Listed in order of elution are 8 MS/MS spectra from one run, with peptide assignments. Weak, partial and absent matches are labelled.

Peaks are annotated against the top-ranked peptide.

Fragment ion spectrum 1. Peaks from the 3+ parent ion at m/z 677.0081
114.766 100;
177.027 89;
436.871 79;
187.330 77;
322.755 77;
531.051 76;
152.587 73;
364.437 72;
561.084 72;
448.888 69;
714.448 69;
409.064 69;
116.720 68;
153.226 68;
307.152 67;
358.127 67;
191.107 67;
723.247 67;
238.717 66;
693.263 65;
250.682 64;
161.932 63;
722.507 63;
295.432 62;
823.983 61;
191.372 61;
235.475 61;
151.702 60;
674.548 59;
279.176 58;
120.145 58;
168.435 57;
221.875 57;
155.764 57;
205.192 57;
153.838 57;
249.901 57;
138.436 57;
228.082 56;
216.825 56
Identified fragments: -
Assignment: unknown
Observed mass: 2028.002 Da

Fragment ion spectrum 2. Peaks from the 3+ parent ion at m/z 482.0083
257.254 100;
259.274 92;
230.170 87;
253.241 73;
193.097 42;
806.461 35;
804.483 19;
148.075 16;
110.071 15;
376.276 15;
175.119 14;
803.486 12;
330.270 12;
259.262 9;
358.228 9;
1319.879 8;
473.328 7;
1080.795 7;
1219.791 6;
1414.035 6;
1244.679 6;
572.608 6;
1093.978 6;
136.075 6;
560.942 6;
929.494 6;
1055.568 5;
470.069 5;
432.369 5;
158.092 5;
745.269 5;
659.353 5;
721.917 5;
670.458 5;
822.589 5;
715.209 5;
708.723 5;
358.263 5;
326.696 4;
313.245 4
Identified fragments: -
Assignment: none found
Observed mass: 1443.003 Da

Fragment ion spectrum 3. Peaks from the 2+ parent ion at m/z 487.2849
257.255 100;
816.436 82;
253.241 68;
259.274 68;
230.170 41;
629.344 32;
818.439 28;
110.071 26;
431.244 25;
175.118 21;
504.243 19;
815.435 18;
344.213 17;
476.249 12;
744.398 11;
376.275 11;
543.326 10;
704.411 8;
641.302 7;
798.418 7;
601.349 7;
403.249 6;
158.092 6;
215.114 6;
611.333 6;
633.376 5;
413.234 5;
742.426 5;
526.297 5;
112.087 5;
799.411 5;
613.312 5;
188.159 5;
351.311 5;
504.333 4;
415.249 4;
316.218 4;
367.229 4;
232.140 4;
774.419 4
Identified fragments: 112.087 (imm. R-NH3) | 158.092 (y1-NH3) | 175.118 (y1) | 215.114 (y2-NH3) | 230.170 (tag ion) | 232.140 (y2) | 316.218 (a1) | 344.213 (b1) | 403.249 (a2) | 413.234 (b2-H2O) | 431.244 (b2) | 526.297 (y5-NH3) | 543.326 (y5) | 601.349 (a4) | 611.333 (b4-H2O) | 629.344 (b4) | 742.426 (b5)
Assignment: (+229.16)-NSPTLGR [fair]
Observed mass: 972.555 Da

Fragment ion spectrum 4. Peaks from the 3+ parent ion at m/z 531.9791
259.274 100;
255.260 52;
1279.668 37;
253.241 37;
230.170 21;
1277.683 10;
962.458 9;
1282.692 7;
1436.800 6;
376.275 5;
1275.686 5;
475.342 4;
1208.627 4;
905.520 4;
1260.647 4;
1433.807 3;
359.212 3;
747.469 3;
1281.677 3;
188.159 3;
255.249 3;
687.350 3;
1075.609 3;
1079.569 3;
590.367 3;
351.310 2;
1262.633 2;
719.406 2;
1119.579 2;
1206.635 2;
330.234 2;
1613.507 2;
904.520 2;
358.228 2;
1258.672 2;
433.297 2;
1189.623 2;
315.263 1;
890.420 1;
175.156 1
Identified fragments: 230.170 (tag ion) | 330.234 (a1) | 358.228 (b1) | 376.275 (y1) | 475.342 (y2) | 590.367 (y3) | 719.406 (y4) | 1119.579 (b5)
Assignment: (+229.16)-QC(+57.02)K(+229.16)EDVK(+229.16) [good]
PTMs: a TMT 6/10/11-plex tag on the N-terminus, carbamidomethylation on C2, a TMT 6/10/11-plex tag on K3 and a TMT 6/10/11-plex tag on K7; Chemical formula: C60[13C]12H123N14[15N]3O20S; Mass error: -0.6 ppm; Backbone bonds with an ion: 5 of 6; Source protein: Plasminogen (MGAL_10B026078, A0A8B6ERH6); Observed mass: 1592.915 Da; Stretches of unproven order: C2-K3

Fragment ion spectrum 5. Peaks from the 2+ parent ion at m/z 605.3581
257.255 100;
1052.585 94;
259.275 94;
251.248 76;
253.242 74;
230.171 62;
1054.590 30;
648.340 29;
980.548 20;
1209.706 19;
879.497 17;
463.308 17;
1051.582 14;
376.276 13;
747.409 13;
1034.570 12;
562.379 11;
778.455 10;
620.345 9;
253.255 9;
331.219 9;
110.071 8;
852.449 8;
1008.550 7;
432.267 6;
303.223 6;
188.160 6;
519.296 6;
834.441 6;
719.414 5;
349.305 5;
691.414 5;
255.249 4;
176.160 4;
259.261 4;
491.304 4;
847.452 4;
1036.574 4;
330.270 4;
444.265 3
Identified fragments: 230.171 (tag ion) | 303.223 (a1) | 331.219 (b1) | 376.276 (y1) | 432.267 (b2) | 463.308 (y2) | 491.304 (a3) | 519.296 (b3) | 562.379 (y3) | 620.345 (a4) | 648.340 (b4) | 691.414 (y4) | 719.414 (a5) | 747.409 (b5) | 778.455 (y5) | 834.441 (b6) | 879.497 (y6) | 1209.706 (p)
Assignment: (+229.16)-TTSEVSK(+229.16) [good]
PTMs: a TMT 6/10/11-plex tag on the N-terminus and a TMT 6/10/11-plex tag on K7; Chemical formula: C46[13C]8H94N10[15N]2O18; Mass error: -0.1 ppm; Backbone bonds with an ion: 6 of 6; Observed mass: 1208.702 Da; Stretches of unproven order: none

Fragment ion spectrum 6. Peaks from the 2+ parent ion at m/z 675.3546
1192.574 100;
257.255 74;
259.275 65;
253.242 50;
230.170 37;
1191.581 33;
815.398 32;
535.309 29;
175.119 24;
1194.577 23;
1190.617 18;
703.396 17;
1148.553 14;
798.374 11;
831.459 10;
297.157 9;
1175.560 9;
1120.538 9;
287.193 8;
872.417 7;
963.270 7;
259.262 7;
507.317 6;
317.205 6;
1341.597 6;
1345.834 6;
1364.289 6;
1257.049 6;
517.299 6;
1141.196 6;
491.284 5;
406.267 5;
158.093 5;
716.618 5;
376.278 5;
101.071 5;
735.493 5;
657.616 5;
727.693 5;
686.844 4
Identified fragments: 101.071 (imm. Q) | 158.093 (y1-NH3) | 175.119 (y1) | 230.170 (tag ion) | 287.193 (b1) | 297.157 (int. PAQ) | 406.267 (a2) | 507.317 (a3) | 517.299 (b3-H2O) | 535.309 (b3) | 703.396 (b5) | 798.374 (y7-NH3) | 815.398 (y7) | 831.459 (b6)
Assignment: (+229.16)-GFTPAQSQER [good]
PTMs: a TMT 6/10/11-plex tag on the N-terminus; Chemical formula: C55[13C]4H93N16[15N]O19; Mass error: +0.6 ppm; Backbone bonds with an ion: 5 of 9; Source protein: tRNA(His) guanylyltransferase (MGAL_10B079542, A0A8B6D0G4); Observed mass: 1348.695 Da; Stretches of unproven order: F2-T3, P4-A5, S7-E9

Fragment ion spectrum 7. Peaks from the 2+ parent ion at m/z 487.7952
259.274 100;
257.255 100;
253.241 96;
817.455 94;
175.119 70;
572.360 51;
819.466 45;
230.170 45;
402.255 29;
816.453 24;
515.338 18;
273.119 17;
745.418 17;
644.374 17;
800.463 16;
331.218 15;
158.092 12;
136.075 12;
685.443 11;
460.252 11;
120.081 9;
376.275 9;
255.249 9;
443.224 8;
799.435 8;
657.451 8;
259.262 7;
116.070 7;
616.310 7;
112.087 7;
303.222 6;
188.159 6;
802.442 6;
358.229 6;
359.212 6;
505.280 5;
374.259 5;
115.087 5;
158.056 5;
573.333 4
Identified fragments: 112.087 (imm. R-NH3) | 158.092 (y1-NH3) | 175.119 (y1) | 230.170 (tag ion) | 273.119 (y2-NH3) | 303.222 (a1) | 331.218 (b1) | 374.259 (a2) | 402.255 (b2) | 443.224 (y4-NH3) | 460.252 (y4) | 515.338 (b3) | 572.360 (b4) | 573.333 (y5) | 644.374 (y6) | 657.451 (a5) | 685.443 (b5) | 800.463 (b6)
Assignment: (+229.16)-TALGLDR [good]
PTMs: a TMT 6/10/11-plex tag on the N-terminus; Chemical formula: C39[13C]4H76N11[15N]O13; Mass error: -0.1 ppm; Backbone bonds with an ion: 6 of 6; Observed mass: 973.576 Da; Stretches of unproven order: none

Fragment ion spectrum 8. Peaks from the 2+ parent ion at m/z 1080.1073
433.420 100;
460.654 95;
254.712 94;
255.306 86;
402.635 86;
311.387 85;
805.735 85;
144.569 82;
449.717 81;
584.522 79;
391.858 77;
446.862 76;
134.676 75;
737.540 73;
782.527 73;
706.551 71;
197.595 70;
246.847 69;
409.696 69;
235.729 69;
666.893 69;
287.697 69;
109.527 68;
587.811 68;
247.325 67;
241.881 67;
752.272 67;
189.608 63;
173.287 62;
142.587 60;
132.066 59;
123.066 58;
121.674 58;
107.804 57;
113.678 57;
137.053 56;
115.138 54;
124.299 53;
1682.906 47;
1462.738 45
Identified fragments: -
Assignment: none found
Observed mass: 2158.200 Da

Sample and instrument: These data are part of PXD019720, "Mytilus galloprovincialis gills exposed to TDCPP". The sample was taken from Mytilus galloprovincialis. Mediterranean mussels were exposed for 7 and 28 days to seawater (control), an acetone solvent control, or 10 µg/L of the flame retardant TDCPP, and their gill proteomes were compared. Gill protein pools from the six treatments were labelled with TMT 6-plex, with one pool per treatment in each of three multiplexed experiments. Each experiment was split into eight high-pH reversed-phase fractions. The sample: run type: fraction series; material: gills; mixed conditions: control, solvent control (acetone) and TDCPP 10 µg/L at 7 and 28 days; extract: high pH reversed-phase peptide fraction; fraction: fraction 4. The digestion used trypsin. MS/MS acquired on LTQ Orbitrap Elite.